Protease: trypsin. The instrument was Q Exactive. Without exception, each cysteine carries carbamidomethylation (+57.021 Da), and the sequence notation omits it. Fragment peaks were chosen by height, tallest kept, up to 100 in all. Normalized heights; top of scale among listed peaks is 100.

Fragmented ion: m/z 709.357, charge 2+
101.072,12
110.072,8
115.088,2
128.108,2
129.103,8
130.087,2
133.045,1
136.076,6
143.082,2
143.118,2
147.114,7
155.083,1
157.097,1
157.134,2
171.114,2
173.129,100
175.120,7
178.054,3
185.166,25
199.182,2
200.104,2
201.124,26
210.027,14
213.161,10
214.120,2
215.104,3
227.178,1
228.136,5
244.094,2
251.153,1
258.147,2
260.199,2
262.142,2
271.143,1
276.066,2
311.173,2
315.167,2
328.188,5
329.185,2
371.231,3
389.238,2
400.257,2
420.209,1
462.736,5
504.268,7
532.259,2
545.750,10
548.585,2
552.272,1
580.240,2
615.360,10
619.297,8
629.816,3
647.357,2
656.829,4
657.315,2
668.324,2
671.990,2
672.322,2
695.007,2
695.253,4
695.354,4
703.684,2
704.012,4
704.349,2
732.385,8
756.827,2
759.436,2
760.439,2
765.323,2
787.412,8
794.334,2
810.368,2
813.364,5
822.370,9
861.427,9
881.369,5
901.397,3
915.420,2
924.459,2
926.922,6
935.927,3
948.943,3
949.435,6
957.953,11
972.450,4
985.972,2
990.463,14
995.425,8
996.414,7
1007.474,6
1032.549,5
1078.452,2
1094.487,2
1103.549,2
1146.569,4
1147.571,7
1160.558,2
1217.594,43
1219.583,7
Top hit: TVGGLEELDDEIK
Est. probability: 0.99
Competing matches: none found
PTMs: none
Elemental formula: C60H100N14O25
Monoisotopic mass: 1416.6984 Da
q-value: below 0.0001
Residues the ladder does not order: T1-V2
Fragment ions: y1 147.114, y2 260.199, y3 389.238, y4 504.268, y5 619.297, y6 732.385, y7 861.427, y8 990.463, y9 1103.549, y9++ 552.272, y10 1160.558, y11 1217.594, b2 201.124, b3 258.147, b4 315.167, y1-H2O 129.103, y1-NH3 130.087, y3-H2O 371.231, y8-H2O 972.450, b7-H2O 668.324, a2 173.129, internal-GL-CO 143.118, internal-VG 157.097, internal-GL 171.114, internal-VGG 214.120, internal-GGL 228.136